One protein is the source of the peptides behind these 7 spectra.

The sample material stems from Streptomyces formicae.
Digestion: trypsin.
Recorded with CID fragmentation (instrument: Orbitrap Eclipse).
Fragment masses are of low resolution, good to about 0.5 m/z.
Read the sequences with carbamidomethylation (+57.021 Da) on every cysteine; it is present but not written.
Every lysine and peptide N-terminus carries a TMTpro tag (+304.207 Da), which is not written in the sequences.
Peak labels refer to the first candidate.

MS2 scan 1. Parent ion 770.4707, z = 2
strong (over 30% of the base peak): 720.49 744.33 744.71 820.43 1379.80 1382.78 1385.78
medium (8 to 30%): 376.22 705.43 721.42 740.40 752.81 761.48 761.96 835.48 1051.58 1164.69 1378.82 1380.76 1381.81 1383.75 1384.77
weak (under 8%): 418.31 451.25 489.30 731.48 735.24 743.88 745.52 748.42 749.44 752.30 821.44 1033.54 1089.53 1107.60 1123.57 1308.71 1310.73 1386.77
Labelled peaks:
mz,ion
720.49,y3
820.43,b5
761.48,prec-H2O^2+
705.43,b4
835.48,y4
1164.69,y7
721.42,y3 M+1
1051.58,y6
376.22,b1
418.31,y4^2+
451.25,y1
821.44,b5 M+1
489.30,b2
1089.53,b7
1033.54,y6-H2O
Proposed peptide: AITDDLRK (very high, 99%)

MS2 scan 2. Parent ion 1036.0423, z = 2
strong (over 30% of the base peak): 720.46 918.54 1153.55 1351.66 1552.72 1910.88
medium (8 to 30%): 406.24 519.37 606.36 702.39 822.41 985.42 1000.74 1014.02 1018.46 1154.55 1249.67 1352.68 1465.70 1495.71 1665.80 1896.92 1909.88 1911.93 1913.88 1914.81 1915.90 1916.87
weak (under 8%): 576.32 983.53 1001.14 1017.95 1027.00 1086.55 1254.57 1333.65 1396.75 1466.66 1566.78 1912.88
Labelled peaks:
mz,ion
1351.66,y13
720.46,b4
1153.55,y11
1552.72,y15
918.54,b6
1465.70,y14
1352.68,y13 M+1
1896.92,b16
1665.80,y16
606.36,b3
1495.71,b11
406.24,b1
519.37,b2
822.41,y8
1154.55,y11 M+1
1249.67,b9
985.42,y9
702.39,b4-H2O
1333.65,y13-H2O
576.32,y6
1396.75,b10
1466.66,y14 M+1
1027.00,prec-H2O^2+
1086.55,b8
1566.78,b12
1254.57,y12
Proposed peptide: TLSNPTPAYFVAGSADR (very high, 99%)

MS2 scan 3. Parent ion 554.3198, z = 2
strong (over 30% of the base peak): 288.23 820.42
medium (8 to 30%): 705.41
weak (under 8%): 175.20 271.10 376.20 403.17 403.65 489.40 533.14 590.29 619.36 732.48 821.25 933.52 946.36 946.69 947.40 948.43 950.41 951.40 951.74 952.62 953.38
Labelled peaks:
mz,ion
820.42,b5
288.23,y2
705.41,b4
403.17,y3
933.52,b6
175.20,y1
489.40,b2
271.10,y2-NH3
376.20,b1
821.25,b5 M+1
Proposed peptide: AITDDLR (very high, 99%)

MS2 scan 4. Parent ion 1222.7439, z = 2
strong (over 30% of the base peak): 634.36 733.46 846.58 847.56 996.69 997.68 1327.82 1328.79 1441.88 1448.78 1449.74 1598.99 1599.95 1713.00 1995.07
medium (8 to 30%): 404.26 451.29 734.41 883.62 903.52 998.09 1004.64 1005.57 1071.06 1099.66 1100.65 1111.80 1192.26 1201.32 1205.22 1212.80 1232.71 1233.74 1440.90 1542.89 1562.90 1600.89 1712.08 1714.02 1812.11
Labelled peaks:
mz,ion
996.69,y3
997.68,y3 M+1
1598.99,y9
846.58,b5
733.46,b4
634.36,b3
1327.82,y6
847.56,b5 M+1
1448.78,b11
1441.88,y7 M+1
1212.80,y5
734.41,b4 M+1
1712.08,y10
1440.90,y7
1099.66,b8-H2O
883.62,y2
1100.65,b8-H2O M+1
903.52,b6
1232.71,b9
451.29,y1
1004.64,b7
404.26,b1
1111.80,y4
1005.57,b7 M+1
Proposed peptide: VTEVLGTLDTDLKK (very high, 99%)

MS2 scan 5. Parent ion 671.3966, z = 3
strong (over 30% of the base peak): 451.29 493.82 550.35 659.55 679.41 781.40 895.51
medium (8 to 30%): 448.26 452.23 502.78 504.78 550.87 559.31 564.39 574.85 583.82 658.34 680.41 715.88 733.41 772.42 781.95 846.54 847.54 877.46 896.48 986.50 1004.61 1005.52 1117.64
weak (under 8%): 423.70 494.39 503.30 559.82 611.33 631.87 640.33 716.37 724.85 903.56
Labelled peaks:
mz,ion
550.35,b8-H2O^2+
451.29,y1
895.51,y5
781.40,b12^2+
679.41,y3
493.82,b7-H2O^2+
846.54,b5
502.78,b7^2+
559.31,b8^2+
564.39,y2
896.48,y5 M+1
733.41,b4
1004.61,b7
504.78,y6^2+
658.34,b10-H2O^2+
772.42,b12-H2O^2+
1117.64,b8
583.82,y8^2+
574.85,y8-H2O^2+
680.41,y3 M+1
877.46,y5-H2O
715.88,b11-H2O^2+
847.54,b5 M+1
1005.52,b7 M+1
448.26,y5^2+
724.85,b11^2+
903.56,b6
640.33,y9^2+
Proposed peptide: VTEVLGTLDTDLK (very high, 99%)

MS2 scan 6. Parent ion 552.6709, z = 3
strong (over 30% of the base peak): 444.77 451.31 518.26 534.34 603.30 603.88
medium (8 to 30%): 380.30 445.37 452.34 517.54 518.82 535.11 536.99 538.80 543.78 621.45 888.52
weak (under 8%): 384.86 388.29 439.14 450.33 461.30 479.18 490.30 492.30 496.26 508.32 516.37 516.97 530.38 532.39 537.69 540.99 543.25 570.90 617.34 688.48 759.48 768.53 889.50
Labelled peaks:
mz,ion
603.30,b10^2+
451.31,y1
518.26,b8^2+ or b3
444.77,b7^2+
888.52,b7
452.34,y1 M+1
621.45,y3
380.30,b6^2+
532.39,y2-H2O
889.50,b7 M+1
688.48,b5
768.53,y4
384.86,y4^2+
617.34,b4
759.48,b6
490.30,a3
461.30,b2
Proposed peptide: GVGVAAEFAVK (very high, 99%)

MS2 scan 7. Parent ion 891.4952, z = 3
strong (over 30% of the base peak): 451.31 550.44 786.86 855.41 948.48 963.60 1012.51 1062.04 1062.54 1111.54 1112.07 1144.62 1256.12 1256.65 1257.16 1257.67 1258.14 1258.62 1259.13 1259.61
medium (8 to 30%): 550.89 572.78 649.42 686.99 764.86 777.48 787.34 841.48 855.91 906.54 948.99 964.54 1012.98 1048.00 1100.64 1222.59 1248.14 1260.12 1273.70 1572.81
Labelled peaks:
mz,ion
1256.65,b5-NH3
1062.04,b13^2+
963.60,y6
550.44,y2
1111.54,b14^2+
1012.51,b12^2+
948.48,b11^2+
855.41,b9^2+
786.86,b8^2+
451.31,y1
1144.62,b4
1572.81,b8
777.48,y4
649.42,y3
572.78,b4^2+
550.89,y7^2+
686.99,b6^2+
1100.64,y7
764.86,y11^2+
1273.70,b5
964.54,y6 M+1
906.54,y5
Proposed peptide: EKYDEVAEHGEQVVK (very high, 99%)

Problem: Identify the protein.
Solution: Heparin binding hemagglutinin HbhA (KY5_3754c, A0A291QAW6).

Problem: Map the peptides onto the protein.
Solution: AITDDLR (2-8), AITDDLRK (2-9), TLSNPTPAYFVAGSADR (10-26), VTEVLGTLDTDLK (79-91), VTEVLGTLDTDLKK (79-92), GVGVAAEFAVK (104-114), EKYDEVAEHGEQVVK (117-131).

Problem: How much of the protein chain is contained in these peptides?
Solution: Covered residues: 65/207 (31%).